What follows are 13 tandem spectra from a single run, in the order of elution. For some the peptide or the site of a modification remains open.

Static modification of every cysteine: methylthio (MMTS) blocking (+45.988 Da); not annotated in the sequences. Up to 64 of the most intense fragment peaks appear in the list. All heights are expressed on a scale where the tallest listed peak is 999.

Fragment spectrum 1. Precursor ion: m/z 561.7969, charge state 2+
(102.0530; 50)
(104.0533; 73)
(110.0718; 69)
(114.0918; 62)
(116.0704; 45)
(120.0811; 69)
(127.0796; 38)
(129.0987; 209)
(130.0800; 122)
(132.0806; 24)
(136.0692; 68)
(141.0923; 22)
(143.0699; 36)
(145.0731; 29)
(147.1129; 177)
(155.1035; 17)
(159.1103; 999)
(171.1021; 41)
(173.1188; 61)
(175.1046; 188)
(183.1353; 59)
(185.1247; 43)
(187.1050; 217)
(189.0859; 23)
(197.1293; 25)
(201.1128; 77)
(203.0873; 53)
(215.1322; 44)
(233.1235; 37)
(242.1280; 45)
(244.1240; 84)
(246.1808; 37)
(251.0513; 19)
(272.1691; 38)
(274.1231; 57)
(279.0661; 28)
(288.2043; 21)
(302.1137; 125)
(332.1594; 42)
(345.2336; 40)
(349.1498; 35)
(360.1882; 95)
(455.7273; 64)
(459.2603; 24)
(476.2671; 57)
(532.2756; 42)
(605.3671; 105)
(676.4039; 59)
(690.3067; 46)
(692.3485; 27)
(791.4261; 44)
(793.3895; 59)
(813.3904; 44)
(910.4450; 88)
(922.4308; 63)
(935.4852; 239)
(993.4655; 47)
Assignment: SVGSDAPYVVK at M+1 [confident, 99%]
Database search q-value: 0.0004; Precursor neutral mass: 1121.579 Da (M+1 peak)
Ion assignments: y1 147.1129, a2 159.1103, b2 187.1050, y2 246.1808, APY internal 332.1594, PYVV internal 459.2603, y5 605.3671, y6 676.4039, y7 791.4261, y9 935.4852

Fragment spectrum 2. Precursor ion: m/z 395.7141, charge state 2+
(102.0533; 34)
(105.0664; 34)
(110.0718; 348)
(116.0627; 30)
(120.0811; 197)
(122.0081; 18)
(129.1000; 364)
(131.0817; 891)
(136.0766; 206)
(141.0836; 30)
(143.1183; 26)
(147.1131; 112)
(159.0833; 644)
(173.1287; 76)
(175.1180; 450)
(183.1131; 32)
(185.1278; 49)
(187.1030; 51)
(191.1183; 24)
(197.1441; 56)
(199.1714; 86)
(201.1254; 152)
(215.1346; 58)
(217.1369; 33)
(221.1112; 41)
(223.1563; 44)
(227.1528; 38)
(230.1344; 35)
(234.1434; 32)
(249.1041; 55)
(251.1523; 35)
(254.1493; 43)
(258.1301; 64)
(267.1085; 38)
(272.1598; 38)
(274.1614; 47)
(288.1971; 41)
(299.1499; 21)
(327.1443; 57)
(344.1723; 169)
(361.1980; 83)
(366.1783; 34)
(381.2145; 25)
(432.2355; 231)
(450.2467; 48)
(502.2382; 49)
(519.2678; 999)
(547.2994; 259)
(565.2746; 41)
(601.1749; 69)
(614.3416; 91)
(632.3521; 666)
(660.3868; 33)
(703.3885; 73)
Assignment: SALSAWR [confident, 99%]
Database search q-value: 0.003; Precursor neutral mass: 789.414 Da; Cleavage: one end was not made by the enzyme
Ion assignments: a2 131.0817, LS-28 internal 173.1287, y1 175.1180, LS-18 internal 183.1131, AL internal 185.1278, LS internal 201.1254, b3-18 254.1493, b3 272.1598, y2-17 344.1723, y2 361.1980, y3 432.2355, y4-17 502.2382, y4 519.2678, y5-18 614.3416, y5 632.3521, y6 703.3885

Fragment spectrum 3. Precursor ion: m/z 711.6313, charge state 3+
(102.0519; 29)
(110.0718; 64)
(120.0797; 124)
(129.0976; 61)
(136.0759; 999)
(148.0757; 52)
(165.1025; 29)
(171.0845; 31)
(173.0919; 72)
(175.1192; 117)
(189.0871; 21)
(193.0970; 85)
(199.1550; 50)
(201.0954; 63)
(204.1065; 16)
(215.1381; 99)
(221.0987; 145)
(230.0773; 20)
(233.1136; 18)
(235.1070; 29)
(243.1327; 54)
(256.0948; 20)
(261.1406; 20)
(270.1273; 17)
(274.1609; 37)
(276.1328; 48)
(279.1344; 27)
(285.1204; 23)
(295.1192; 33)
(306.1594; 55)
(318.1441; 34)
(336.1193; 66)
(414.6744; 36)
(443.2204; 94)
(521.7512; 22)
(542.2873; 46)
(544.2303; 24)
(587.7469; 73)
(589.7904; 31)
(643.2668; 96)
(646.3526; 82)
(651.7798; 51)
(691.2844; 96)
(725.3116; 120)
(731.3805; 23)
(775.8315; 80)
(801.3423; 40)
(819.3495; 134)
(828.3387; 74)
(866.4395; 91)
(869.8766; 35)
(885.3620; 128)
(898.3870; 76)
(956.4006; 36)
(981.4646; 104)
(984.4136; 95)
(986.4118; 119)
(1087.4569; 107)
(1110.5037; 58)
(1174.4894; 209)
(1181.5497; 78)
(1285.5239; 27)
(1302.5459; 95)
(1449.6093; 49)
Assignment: YGDGTSTFQSTTGHCVHMR at M+2 [confident, 99%]
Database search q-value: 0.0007; Precursor neutral mass: 2131.872 Da (M+2 peak)
Ion assignments: immonium H 110.0718, immonium F 120.0797, immonium Y 136.0759, y1 175.1192, TS internal 189.0871, a2 193.0970, GDG internal 230.0773, FQ internal 276.1328, y2 306.1594, b3 336.1193, y6^2+ 414.6744, y3 443.2204, y4 542.2873, y9^2+ 544.2303, y10^2+ 587.7469, y11-17^2+ 643.2668, y11^2+ 651.7798, y5 691.2844, y12^2+ 725.3116, y13^2+ 775.8315, y14^2+ 819.3495, y6 828.3387, y15^2+ 869.8766, y7 885.3620, y16^2+ 898.3870, y18^2+ 984.4136, y8 986.4118, y9 1087.4569, y10 1174.4894, b13-18 1285.5239, y11 1302.5459, y12 1449.6093

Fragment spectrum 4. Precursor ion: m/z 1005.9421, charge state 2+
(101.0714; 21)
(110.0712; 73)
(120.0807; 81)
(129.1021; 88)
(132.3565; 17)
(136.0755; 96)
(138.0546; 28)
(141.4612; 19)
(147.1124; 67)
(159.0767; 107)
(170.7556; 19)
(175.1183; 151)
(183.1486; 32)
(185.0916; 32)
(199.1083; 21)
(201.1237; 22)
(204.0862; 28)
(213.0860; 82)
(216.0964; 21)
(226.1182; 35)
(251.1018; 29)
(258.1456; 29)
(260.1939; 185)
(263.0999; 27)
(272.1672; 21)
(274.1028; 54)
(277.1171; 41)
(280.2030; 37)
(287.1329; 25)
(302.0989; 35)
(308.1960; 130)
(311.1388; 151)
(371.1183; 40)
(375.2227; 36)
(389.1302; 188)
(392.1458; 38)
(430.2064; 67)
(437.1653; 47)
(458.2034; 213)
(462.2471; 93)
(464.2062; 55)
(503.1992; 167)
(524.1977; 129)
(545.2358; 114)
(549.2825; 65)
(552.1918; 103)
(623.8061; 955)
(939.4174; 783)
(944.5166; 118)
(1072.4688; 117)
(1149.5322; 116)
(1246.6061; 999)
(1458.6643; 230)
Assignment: SADDYPDPPIPQSYSSDR at M+1 [confident, 99%]
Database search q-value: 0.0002; Precursor neutral mass: 2009.870 Da (M+1 peak)
Ion assignments: immonium Q 101.0714, immonium Y 136.0755, b2 159.0767, y1 175.1183, PD-28 internal 185.0916, PD internal 213.0860, QS internal 216.0964, PQ internal 226.1182, SY internal 251.1018, b3 274.1028, ADD internal 302.0989, PPI internal 308.1960, b4-18 371.1183, b4 389.1302, y4 464.2062, a5 524.1977, b5 552.1918, y11^2+ 623.8061, y8 939.4174, y11 1246.6061

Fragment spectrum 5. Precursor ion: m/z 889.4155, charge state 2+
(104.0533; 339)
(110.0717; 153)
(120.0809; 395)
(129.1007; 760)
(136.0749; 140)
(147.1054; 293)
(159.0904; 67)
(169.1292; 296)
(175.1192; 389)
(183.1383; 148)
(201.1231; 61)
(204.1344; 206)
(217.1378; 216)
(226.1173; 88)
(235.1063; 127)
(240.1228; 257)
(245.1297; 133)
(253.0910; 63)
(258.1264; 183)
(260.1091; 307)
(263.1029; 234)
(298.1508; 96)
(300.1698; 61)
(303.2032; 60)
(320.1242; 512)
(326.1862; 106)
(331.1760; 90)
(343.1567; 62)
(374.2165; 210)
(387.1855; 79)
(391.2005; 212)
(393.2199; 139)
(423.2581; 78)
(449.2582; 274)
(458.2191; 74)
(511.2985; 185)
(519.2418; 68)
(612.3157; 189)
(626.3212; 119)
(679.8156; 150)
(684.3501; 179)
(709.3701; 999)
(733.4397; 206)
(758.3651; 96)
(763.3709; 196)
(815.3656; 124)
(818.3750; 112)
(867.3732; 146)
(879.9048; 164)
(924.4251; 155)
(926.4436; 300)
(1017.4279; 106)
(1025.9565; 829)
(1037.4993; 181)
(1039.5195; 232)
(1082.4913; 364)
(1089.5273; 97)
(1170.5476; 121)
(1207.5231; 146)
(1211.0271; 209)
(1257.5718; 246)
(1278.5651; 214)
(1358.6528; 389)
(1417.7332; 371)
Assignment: FDGVTSMLYHDHGIGK at M+1 [fairly confident, 90%]
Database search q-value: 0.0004; Precursor neutral mass: 1776.816 Da (M+1 peak)
Ion assignments: immonium M 104.0533, immonium H 110.0717, immonium F 120.0809, y1-18 129.1007, immonium Y 136.0749, y2 204.1344, a2 235.1063, b2 263.1029, b3 320.1242, y5 511.2985, y6 626.3212, y8 926.4436, y12 1358.6528

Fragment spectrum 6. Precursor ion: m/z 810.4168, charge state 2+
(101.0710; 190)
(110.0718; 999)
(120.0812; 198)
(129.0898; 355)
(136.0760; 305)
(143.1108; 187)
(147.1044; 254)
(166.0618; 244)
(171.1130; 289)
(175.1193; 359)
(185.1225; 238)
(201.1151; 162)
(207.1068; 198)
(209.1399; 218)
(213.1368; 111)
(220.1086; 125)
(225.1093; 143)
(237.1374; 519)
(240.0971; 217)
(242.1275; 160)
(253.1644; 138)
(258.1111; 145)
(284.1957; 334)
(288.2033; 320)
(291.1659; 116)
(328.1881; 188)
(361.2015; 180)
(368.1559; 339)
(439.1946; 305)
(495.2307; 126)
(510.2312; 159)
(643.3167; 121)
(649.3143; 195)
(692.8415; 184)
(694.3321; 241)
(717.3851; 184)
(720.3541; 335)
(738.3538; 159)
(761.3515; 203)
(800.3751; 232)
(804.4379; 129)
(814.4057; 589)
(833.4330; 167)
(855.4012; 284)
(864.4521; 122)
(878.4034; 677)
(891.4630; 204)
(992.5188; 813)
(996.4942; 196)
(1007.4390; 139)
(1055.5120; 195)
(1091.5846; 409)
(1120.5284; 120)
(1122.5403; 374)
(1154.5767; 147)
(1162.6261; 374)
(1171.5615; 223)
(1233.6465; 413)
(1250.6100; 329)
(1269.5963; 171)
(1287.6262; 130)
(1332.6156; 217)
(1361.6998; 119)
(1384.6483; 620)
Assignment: EQQAAVTSSIVQAMR at M+1 [confident, 99%]
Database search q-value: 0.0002; Precursor neutral mass: 1618.819 Da (M+1 peak)
Ion assignments: immonium Q 101.0710, y1 175.1193, b2-18 240.0971, b2 258.1111, b3-18 368.1559, b4-18 439.1946, b5-18 510.2312, y7 804.4379, y8 891.4630, y9 992.5188, y10 1091.5846, y11 1162.6261, y12 1233.6465, y13 1361.6998

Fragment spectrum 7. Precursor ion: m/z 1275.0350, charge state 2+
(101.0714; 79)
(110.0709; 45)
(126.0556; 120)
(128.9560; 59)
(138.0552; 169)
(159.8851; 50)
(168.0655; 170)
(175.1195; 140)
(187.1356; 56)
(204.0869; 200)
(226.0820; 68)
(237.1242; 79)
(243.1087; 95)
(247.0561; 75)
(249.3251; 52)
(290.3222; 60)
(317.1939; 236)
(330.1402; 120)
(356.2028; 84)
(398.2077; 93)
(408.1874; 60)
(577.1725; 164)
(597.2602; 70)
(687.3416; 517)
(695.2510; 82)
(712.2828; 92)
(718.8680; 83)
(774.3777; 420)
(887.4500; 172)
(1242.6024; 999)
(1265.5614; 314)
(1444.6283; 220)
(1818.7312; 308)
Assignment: QNSLGDDPCQSDPEELSPSADAAR at M+1 [fairly confident, 90%]
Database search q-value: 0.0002; Precursor neutral mass: 2548.055 Da (M+1 peak)
Ion assignments: a1 101.0714, y1 175.1195, b2-17 226.0820, b2 243.1087, PC internal 247.0561, y3 317.1939, b3 330.1402, PCQSD internal 577.1725, b6-18 597.2602, y7 687.3416, b7-18 712.2828, y8 774.3777, y9 887.4500, y12 1242.6024, y14 1444.6283, y17 1818.7312

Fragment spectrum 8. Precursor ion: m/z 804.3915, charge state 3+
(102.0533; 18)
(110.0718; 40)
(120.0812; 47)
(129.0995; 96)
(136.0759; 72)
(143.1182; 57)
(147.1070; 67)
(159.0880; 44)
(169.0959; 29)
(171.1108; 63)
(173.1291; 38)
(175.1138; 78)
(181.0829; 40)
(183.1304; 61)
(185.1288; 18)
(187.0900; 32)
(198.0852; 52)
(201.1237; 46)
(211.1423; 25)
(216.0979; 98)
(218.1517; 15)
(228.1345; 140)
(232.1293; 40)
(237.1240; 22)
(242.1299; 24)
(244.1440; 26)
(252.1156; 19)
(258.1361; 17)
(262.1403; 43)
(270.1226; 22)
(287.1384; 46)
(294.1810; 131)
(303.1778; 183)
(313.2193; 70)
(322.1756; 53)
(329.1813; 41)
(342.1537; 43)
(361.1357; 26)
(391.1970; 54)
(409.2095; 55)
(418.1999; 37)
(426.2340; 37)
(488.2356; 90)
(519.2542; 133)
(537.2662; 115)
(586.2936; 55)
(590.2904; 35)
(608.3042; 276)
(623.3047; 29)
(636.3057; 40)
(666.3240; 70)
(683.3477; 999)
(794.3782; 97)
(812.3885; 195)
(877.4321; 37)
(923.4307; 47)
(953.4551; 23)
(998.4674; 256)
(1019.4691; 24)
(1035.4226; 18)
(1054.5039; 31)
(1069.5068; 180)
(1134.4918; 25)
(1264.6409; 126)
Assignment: no reliable match
Precursor neutral mass: 2410.153 Da

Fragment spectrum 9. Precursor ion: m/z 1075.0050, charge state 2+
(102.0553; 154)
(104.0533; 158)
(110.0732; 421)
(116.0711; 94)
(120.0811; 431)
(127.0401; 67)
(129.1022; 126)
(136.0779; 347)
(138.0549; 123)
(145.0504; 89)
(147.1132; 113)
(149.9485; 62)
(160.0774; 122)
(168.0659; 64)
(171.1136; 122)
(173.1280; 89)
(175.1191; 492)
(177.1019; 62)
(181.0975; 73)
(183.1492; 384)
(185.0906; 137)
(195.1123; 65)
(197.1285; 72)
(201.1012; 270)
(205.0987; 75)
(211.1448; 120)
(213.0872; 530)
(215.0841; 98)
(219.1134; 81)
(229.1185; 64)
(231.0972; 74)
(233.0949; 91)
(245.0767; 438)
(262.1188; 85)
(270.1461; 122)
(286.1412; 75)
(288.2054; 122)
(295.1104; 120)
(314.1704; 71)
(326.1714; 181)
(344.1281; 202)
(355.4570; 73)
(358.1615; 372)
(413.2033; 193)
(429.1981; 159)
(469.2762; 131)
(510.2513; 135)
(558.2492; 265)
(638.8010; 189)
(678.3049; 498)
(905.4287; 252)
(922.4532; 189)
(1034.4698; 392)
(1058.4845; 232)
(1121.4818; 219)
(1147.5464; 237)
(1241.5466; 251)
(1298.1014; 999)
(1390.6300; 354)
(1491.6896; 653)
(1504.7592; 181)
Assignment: DEIAEVTNEIENLGSTEER at M+1 [confident, 99%]
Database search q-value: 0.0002; Precursor neutral mass: 2147.995 Da (M+1 peak)
Ion assignments: immonium E 102.0553, y1 175.1191, b2 245.0767, EIA internal 314.1704, b3 358.1615, b4 429.1981, b5 558.2492, y11^2+ 638.8010, y6 678.3049, y8 905.4287, y9 1034.4698, y10 1147.5464, y12 1390.6300, y13 1491.6896

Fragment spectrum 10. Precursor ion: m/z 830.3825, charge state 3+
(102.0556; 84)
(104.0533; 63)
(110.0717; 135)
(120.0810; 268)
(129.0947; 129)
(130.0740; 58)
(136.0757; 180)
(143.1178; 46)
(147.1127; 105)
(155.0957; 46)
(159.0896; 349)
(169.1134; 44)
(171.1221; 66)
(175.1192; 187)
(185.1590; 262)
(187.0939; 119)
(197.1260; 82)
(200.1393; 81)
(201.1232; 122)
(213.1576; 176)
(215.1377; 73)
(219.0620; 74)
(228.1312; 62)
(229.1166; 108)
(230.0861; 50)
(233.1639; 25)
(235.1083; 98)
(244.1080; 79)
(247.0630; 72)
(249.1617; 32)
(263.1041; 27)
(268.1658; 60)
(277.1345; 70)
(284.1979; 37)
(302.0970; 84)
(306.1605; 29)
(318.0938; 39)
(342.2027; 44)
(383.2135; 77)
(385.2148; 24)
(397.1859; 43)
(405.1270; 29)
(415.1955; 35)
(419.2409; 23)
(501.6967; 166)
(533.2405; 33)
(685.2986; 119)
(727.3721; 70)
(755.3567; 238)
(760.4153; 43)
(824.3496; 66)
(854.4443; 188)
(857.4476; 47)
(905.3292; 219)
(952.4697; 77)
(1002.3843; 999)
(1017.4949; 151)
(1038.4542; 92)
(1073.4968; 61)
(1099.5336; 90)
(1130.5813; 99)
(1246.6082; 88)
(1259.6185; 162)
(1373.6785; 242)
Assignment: VLEFEHVYLENLPCASMYER at M+1 [confident, 99%]
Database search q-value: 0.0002; Precursor neutral mass: 2488.126 Da (M+1 peak)
Ion assignments: immonium E 102.0556, immonium M 104.0533, immonium H 110.0717, immonium F 120.0810, immonium Y 136.0757, y1 175.1192, b2 213.1576, PCA internal 318.0938, b3 342.2027, PCAS internal 405.1270, y8^2+ 501.6967, y5 685.2986, b7 854.4443, y7 905.3292, y8 1002.3843, b8 1017.4949, b9 1130.5813, b10 1259.6185, b11 1373.6785

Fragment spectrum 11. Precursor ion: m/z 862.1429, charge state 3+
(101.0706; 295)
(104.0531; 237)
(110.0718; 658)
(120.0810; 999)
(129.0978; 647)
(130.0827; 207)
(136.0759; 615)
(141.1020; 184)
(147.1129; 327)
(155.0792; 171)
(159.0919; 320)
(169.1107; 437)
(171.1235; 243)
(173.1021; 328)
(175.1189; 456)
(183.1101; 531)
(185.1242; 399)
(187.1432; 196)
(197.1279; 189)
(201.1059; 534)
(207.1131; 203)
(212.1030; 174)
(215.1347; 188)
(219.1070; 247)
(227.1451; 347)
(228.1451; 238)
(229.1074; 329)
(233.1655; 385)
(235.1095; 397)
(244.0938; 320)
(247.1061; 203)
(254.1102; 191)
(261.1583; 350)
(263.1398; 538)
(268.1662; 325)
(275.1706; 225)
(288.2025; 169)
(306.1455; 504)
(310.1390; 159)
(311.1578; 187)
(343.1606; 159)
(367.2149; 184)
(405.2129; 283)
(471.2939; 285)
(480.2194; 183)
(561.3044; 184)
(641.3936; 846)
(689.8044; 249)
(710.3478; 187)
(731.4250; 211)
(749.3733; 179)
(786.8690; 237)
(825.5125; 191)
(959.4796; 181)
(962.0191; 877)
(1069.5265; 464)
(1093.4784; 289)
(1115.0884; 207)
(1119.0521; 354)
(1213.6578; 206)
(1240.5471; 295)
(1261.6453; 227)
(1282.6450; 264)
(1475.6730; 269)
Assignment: SFAVVGVPPDVMGIGPAYAIPVAVQK at M+2 [fairly confident, 90%]
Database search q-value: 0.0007; Precursor neutral mass: 2583.407 Da (M+2 peak)
Ion assignments: immonium Q 101.0706, immonium M 104.0531, immonium F 120.0810, immonium Y 136.0759, y1 147.1129, a2 207.1131, b2 235.1095, IGP internal 268.1662, y2 275.1706, b3 306.1455, PPD internal 310.1390, b4 405.2129, b6 561.3044, y6 641.3936, y8 825.5125, y19^2+ 962.0191

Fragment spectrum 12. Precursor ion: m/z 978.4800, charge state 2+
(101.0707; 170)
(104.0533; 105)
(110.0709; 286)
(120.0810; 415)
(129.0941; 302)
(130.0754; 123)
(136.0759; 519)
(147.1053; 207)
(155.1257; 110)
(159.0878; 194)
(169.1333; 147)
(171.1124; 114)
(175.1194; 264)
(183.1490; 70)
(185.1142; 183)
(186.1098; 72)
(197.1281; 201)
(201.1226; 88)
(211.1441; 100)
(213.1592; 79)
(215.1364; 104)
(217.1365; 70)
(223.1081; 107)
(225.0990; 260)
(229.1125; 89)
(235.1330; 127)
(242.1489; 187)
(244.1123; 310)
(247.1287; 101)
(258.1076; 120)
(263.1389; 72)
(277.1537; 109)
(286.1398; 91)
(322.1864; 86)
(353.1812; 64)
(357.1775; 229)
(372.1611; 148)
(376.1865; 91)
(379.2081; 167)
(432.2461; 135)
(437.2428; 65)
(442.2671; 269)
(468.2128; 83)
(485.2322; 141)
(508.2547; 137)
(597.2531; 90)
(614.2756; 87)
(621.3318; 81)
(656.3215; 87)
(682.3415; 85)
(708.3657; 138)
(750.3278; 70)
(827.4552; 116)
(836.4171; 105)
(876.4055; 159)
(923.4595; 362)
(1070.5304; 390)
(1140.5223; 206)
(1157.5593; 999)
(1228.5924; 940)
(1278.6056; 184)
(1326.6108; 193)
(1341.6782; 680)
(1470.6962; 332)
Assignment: AGLDQELASFSQSLEGFR at M+1 [confident, 99%]
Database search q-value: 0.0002; Precursor neutral mass: 1954.945 Da (M+1 peak)
Ion assignments: a2 101.0707, immonium F 120.0810, GL internal 171.1124, y1 175.1194, SL internal 201.1226, b3 242.1489, QE internal 258.1076, GLD internal 286.1398, y2 322.1864, b4 357.1775, y3 379.2081, b5-17 468.2128, b5 485.2322, y4 508.2547, b6-17 597.2531, b6 614.2756, y5 621.3318, y6 708.3657, y7 836.4171, y8 923.4595, y9 1070.5304, y10-17 1140.5223, y10 1157.5593, y11 1228.5924, y12 1341.6782, y13 1470.6962

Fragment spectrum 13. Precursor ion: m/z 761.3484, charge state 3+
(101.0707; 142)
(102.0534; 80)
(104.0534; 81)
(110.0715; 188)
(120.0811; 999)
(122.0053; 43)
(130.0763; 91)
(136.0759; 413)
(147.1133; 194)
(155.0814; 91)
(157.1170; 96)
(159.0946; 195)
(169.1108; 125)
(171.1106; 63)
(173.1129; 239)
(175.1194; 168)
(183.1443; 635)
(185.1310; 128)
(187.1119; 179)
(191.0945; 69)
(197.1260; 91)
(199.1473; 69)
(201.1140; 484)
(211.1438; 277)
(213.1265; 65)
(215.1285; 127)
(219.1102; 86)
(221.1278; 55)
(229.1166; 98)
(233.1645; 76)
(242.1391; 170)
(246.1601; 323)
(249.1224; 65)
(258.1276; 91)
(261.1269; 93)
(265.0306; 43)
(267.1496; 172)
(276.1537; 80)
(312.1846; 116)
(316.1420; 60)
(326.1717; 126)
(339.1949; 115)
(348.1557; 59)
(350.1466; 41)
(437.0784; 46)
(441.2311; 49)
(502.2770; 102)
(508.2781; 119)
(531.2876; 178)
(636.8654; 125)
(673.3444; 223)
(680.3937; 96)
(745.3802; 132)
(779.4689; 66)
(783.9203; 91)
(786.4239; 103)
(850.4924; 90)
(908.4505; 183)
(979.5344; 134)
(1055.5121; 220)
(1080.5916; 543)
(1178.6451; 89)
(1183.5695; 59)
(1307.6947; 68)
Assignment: CDGDPLPGSPLQFYVDAVDAR at M+1 [fairly confident, 90%]
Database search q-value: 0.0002; Precursor neutral mass: 2281.023 Da (M+1 peak)
Ion assignments: immonium Q 101.0707, immonium F 120.0811, immonium Y 136.0759, y1 175.1194, b2 265.0306, DPL internal 326.1717, b4 437.0784, y5 531.2876, y7 745.3802, y8 908.4505, y9 1055.5121, y10 1183.5695

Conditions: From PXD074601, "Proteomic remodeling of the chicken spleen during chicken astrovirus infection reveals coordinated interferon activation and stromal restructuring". Sample organism: Gallus gallus. Sample conditions: strain: specific-pathogen-free White Leghorn; material: spleen; time: 4 days post-infection. Proteins were subjected to digestion with trypsin. The instrument used was Q Exactive.